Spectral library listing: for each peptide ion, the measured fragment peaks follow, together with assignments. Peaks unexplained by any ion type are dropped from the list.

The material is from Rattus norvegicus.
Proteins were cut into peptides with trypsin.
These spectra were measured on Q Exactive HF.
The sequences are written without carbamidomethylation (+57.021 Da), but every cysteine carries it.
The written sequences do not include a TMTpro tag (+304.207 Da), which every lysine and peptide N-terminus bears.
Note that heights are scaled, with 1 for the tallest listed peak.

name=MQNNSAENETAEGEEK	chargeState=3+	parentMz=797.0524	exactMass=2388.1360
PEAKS
* 1406.622  0.095 b10-NH3+
* 1322.596  0.490 b9+
* 1304.581  0.060 b9-H2O+
* 1193.554  0.151 b8+
* 1176.528  0.076 b8-NH3+
* 1079.510  0.601 b7+
* 1062.487  0.184 b7-NH3+
* 1051.516  0.066 a7+
* 966.505  0.150 y6+
* 950.469  0.569 b6+
* 933.446  0.138 b6-NH3+
* 932.460  0.062 b6-H2O+
* 895.469  0.496 y5+
* 879.430  0.646 b5+
* 877.459  0.146 y5-H2O+
* 861.420  0.384 b5-H2O+
* 792.398  0.513 b4+
* 766.427  1.000 y4+
* 748.417  0.073 y4-H2O+
* 709.406  0.223 y3+
* 678.357  0.330 b3+
* 580.363  0.578 y2+
* 564.313  0.276 b2+
* 562.352  0.129 y2-H2O+
* 451.320  0.564 y1+
* 436.255  0.268 b1+
* 316.114  0.044 int. EGE
* 305.215  0.105 cleaved tag
* 244.093  0.136 int. EN
* 226.082  0.119 int. EN-H2O
* 201.087  0.093 int. AE
* 173.092  0.103 int. TA
* 145.097  0.058 int. TA-CO
Confidence in the match: near certain, 99%

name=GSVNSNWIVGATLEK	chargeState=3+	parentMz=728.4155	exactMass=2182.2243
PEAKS
* 1318.708  0.017 b10+
* 1261.688  0.035 b9+
* 1244.659  0.018 b9-NH3+
* 1162.618  0.138 b8+
* 1145.590  0.041 b8-NH3+
* 1134.712  0.021 y8+
* 1049.534  0.731 b7+
* 1032.507  0.105 b7-NH3+
* 1021.622  0.152 y7+
* 1021.538  0.143 a7+
* 1003.611  0.049 y7-H2O+
* 922.553  0.247 y6+
* 904.543  0.062 y6-H2O+
* 865.531  0.067 y5+
* 863.454  1.000 b6+
* 846.430  0.031 b6-NH3+
* 845.443  0.107 b6-H2O+
* 835.460  0.051 a6+
* 794.495  0.192 y4+
* 749.412  0.147 b5+
* 731.401  0.085 b5-H2O+
* 693.447  0.193 y3+
* 662.380  0.185 b4+
* 580.363  0.426 y2+
* 562.352  0.049 y2-H2O+
* 548.337  0.142 b3+
* 451.320  0.268 y1+
* 449.268  0.048 b2+
* 305.215  0.040 cleaved tag
* 300.170  0.017 int. WI
* 272.176  0.022 int. WI-CO
* 270.181  0.016 int. IVG
* 230.114  0.024 int. GAT
* 212.103  0.024 int. GAT-H2O
* 202.082  0.026 int. NS
* 159.092  0.699 immonium W
* 157.097  0.018 int. VG
Confidence in the match: near certain, 99%

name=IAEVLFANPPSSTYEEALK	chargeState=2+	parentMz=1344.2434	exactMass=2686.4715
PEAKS
* 1971.036  0.021 y15+
* 1857.955  0.050 y14+
* 1710.886  0.069 y13+
* 1639.849  0.118 y12+
* 1622.824  0.021 y12-NH3+
* 1525.806  1.000 y11+
* 1507.797  0.083 y11-H2O+
* 1428.754  0.161 y10+
* 1410.749  0.015 y10-H2O+
* 1331.702  0.054 y9+
* 1259.730  0.021 b9+
* 1244.670  0.049 y8+
* 1162.678  0.448 b8+
* 1157.637  0.048 y7+
* 1134.683  0.087 a8+
* 1056.589  0.070 y6+
* 1048.635  0.367 b7+
* 1020.643  0.014 a7+
* 977.598  0.388 b6+
* 949.604  0.068 a6+
* 893.526  0.080 y5+
* 830.530  0.547 b5+
* 802.535  0.033 a5+
* 764.483  0.098 y4+
* 746.474  0.013 y4-H2O+
* 717.446  0.467 b4+
* 689.452  0.062 a4+
* 635.441  0.139 y3+
* 618.378  0.353 b3+
* 590.383  0.039 a3+
* 564.404  0.121 y2+
* 489.335  0.115 b2+
* 451.320  0.208 y1+
* 418.298  0.215 b1+
* 390.303  0.074 a1+
* 305.214  0.066 cleaved tag
Confidence in the match: near certain, 99%